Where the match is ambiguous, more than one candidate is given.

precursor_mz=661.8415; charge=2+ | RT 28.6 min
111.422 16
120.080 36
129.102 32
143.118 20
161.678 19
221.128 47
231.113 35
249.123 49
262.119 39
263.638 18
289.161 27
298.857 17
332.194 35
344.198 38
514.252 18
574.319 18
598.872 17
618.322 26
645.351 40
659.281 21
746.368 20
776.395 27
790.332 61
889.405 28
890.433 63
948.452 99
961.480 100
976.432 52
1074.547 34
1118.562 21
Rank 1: FTIANMAIEAGGK [very strong]
Elemental formula: C58H95N15O18S; Theoretical neutral mass: 1321.6700 Da; Cleavages seen: 7 of 12; Source protein: 3-isopropylmalate dehydratase large subunit (leuC, A0A4P9C8D6); Position in protein: 212-224; Species: Eubacterium maltosivorans; Measured neutral mass: 1321.668 Da; Residues whose order the peaks leave open: F1-T2, I8-E9, A10-K13
Fragment ions: 332.194 = y4, 574.319 = y6, 645.351 = y7, 776.395 = y8, 890.433 = y9, 961.480 = y10, 1074.547 = y11, 249.123 = b2, 129.102 = y1-H2O, 231.113 = b2-H2O, 344.198 = b3-H2O, 221.128 = a2, 120.080 = imm. F
Probable second peptide in the scan: GFGIAMQTLDGGR [z=2] - 262.119 = b3, 289.161 = y3, 618.322 = y6, 948.452 = y9, 1118.562 = y11

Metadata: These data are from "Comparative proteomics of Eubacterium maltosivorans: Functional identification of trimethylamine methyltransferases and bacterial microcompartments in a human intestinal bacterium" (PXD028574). organism=Eubacterium maltosivorans. Sample details: material: cells; medium: basal medium with 2.5 g/L peptone and 2.5 g/L yeast extract; time: late exponential phase. Peptides were produced with trypsin as the protease. Mass spectrometer: Orbitrap Exploris 480. Fragmentation method: HCD.